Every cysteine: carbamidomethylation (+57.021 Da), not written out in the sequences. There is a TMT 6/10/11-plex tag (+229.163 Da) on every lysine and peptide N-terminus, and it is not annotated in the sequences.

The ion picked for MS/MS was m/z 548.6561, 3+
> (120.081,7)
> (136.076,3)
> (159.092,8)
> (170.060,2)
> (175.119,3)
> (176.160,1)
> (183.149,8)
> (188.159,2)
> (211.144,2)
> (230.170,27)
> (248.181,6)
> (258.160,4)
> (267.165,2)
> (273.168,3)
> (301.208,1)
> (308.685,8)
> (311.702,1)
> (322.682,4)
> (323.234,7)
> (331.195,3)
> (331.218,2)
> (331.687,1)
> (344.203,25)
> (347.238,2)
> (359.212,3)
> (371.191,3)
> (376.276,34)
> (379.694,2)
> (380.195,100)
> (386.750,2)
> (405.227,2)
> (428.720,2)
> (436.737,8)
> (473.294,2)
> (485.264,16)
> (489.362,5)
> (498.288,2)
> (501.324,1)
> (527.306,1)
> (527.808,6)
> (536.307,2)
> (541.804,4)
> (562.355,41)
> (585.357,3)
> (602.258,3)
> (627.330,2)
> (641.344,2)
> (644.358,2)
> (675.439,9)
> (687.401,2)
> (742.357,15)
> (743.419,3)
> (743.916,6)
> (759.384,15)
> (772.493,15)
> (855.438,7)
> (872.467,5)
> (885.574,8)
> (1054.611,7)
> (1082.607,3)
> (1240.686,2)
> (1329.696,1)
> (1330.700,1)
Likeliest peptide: EREDLPIWK
Est. probability: 99%
Other candidates: nothing close
Calculated monoisotopic mass: 1642.9448 Da | Mass error: +1.0 ppm | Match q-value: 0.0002 | Taxon: Homo sapiens | Stretches of unproven order: none
Assigned peaks: 159.092 is imm W | 183.149 is internal LP-CO | 211.144 is internal LP | 230.170 is whole tag | 258.160 is b2 2+ | 273.168 is y2-NH3 2+ | 322.682 is b3 2+ | 331.218 is a1 | 359.212 is b1 | 371.191 is b4-H2O 2+ | 376.276 is y1 | 380.195 is b4 2+ | 386.750 is y4 2+ | 436.737 is b5 2+ | 485.264 is b6 2+ | 498.288 is b2-NH3 | 541.804 is b7 2+ | 562.355 is y2 | 627.330 is b3-NH3 | 644.358 is b3 | 675.439 is y3 | 742.357 is b4-NH3 | 759.384 is b4 | 772.493 is y4 | 855.438 is b5-NH3 | 872.467 is b5 | 885.574 is y5 | 1054.611 is a7 | 1082.607 is b7

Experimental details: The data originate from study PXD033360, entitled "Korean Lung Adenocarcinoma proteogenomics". In terms of species, the sample is from Homo sapiens. Experimental condition: material: lung tissue; clinical group: never-smoker lung adenocarcinoma without EGFR or ALK alteration; extract: tryptic peptides, high-pH reversed-phase fraction, global proteome; fraction: 13. Proteins were cut into peptides with trypsin. Fragmentation was carried out by HCD, with Q Exactive as the instrument.